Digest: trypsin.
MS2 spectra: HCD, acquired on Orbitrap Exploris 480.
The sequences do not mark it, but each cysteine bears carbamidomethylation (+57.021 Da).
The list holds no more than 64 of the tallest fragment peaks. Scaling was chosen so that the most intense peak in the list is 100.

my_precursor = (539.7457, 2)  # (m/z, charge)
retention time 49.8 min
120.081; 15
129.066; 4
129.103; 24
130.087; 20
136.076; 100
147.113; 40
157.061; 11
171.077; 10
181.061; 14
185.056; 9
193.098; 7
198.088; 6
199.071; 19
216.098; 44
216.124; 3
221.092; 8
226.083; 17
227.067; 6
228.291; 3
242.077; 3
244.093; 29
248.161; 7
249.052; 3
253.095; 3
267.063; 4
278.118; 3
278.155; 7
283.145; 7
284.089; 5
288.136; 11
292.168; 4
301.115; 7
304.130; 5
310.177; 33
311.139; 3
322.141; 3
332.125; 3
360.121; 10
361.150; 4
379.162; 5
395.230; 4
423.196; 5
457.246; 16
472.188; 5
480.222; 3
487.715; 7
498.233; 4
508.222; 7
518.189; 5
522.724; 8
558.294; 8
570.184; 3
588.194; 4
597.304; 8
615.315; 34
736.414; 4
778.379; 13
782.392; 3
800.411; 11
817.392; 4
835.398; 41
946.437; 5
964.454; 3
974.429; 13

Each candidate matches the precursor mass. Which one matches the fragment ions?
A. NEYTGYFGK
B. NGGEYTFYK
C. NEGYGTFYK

NEGYGTFYK, candidate C. Matched fragment ions of the b and y series: 4 for A, 5 for B and 9 for C.

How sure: secure
Annotated peaks:
- imm. Y, 136.08
- a2, 216.10
- y7, 835.40
- y1, 147.11
- y5, 615.32
- y2, 310.18
- b2, 244.09
- y1-18, 129.10
- y1-17, 130.09
- b2-18, 226.08
- y3, 457.25
- imm. F, 120.08
- y6, 778.38
- y5-18, 597.30
- y4, 558.29
- int. GY, 221.09
- b3, 301.12
- int. GY-28, 193.10
- int. FY-28, 283.15
- b2-17, 227.07
- b3-17, 284.09
- int. YGT-18, 304.13
- int. GYGT, 379.16
- y8-18, 946.44
- y2-18, 292.17
- y7-18, 817.39
- int. FY, 311.14
- int. YGT, 322.14